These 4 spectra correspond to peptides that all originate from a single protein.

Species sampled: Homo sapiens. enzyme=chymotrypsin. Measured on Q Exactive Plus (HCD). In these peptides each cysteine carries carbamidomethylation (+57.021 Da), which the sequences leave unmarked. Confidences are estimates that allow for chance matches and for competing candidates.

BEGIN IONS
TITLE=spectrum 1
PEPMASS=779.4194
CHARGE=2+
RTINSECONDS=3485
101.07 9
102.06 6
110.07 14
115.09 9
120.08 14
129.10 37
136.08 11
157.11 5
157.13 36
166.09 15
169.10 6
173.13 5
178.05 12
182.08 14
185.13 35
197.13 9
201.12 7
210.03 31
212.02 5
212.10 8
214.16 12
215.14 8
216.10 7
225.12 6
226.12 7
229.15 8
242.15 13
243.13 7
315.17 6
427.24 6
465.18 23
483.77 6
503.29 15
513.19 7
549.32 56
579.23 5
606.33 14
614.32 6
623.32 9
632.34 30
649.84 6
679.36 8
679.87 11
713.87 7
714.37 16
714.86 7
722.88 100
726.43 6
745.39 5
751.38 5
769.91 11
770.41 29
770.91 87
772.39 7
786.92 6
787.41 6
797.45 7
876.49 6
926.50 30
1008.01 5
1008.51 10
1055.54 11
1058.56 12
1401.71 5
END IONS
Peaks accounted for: 503.29 is y4 | 632.34 is y5 | 1401.71 is y12 | 726.43 is b6 | 797.45 is b7 | 926.50 is b8 | 1055.54 is b9 | 606.33 is b10++ | 649.84 is b11++ | 713.87 is b12++ | 242.15 is y2-H2O | 243.13 is y2-NH3 | 614.32 is y5-H2O | 770.41 is precursor-H2O++ | 770.91 is precursor-NH3++ | 101.07 is imm. Q | 102.06 is imm. E
Call: RSLQQLAEERSQL
Certainty: confident, 99%

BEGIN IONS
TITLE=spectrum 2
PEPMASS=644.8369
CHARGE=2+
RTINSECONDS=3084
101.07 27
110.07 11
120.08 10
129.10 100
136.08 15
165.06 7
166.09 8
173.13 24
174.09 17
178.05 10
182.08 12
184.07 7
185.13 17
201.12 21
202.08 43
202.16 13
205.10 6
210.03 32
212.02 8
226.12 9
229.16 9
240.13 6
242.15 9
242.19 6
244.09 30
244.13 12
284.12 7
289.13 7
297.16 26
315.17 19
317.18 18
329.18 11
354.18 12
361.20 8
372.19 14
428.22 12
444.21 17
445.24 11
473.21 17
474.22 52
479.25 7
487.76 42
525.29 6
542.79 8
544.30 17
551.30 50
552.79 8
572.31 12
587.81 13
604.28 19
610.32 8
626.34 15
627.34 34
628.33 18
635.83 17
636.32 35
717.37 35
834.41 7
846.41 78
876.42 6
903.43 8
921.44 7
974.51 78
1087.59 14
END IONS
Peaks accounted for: 205.10 is y1 | 361.20 is y2 | 604.28 is y4 | 717.37 is y5 | 846.41 is y6 | 974.51 is y7 | 487.76 is y7++ | 1087.59 is y8 | 544.30 is y8++ | 587.81 is y9++ | 202.08 is b2 | 315.17 is b3 | 572.31 is b5 | 542.79 is b9++ | 473.21 is y3-NH3 | 184.07 is b2-H2O | 297.16 is b3-H2O | 174.09 is a2 | 635.83 is precursor-H2O++ | 636.32 is precursor-NH3++ | 173.13 is internal-SI-CO | 201.12 is internal-SI | 242.19 is internal-IK | 244.09 is internal-NE
Call: NSIKELNERW
Certainty: confident, 99%

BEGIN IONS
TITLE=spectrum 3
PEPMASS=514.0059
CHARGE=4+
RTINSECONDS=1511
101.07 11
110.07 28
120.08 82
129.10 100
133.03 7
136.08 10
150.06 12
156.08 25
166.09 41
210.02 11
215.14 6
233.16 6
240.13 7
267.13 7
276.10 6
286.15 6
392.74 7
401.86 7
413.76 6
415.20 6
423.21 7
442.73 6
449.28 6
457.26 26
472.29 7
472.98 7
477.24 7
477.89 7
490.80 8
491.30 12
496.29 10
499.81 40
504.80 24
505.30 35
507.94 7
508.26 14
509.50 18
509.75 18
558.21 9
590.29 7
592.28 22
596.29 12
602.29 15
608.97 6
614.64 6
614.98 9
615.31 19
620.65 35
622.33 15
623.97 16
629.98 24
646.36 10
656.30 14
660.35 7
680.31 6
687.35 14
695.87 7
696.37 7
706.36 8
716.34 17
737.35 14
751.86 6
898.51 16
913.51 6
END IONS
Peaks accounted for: 166.09 is y1 | 267.13 is y2 | 622.33 is y6 | 737.35 is y7 | 687.35 is y12++ | 286.15 is b2 | 423.21 is b3 | 680.31 is b5 | 602.29 is b9++ | 401.86 is b9+++ | 716.34 is b11++ | 477.89 is b11+++ | 751.86 is b12++ | 596.29 is b15+++ | 629.98 is b16+++ | 509.50 is precursor-H2O++++ | 509.75 is precursor-NH3++++ | 101.07 is imm. Q | 110.07 is imm. H | 120.08 is imm. F
Call: ERHQEHRTEIDARAGTF
Certainty: confident, 99%

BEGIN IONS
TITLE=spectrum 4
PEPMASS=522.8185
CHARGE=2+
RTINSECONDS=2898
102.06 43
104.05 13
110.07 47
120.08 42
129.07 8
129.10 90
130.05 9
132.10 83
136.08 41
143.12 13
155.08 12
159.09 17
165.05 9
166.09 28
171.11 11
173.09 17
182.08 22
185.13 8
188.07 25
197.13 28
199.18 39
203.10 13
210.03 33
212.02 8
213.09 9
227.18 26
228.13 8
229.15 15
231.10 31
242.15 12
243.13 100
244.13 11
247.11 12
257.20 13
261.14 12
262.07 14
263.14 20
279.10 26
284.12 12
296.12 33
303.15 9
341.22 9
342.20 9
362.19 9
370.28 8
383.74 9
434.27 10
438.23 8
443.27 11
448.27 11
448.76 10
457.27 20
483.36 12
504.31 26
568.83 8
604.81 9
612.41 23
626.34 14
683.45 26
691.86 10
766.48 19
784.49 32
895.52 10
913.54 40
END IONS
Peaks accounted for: 132.10 is y1 | 261.14 is y2 | 362.19 is y3 | 257.20 is b2 | 370.28 is b3 | 483.36 is b4 | 612.41 is b5 | 683.45 is b6 | 784.49 is b7 | 913.54 is b8 | 457.27 is b8++ | 243.13 is y2-H2O | 766.48 is b7-H2O | 383.74 is b7-H2O++ | 895.52 is b8-H2O | 448.27 is b8-H2O++ | 448.76 is b8-NH3++ | 102.06 is imm. E
Call: KKLLEATEL
Certainty: confident, 99%

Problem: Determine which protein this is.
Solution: Spectrin alpha chain, non-erythrocytic 1 (SPTAN1, Q13813).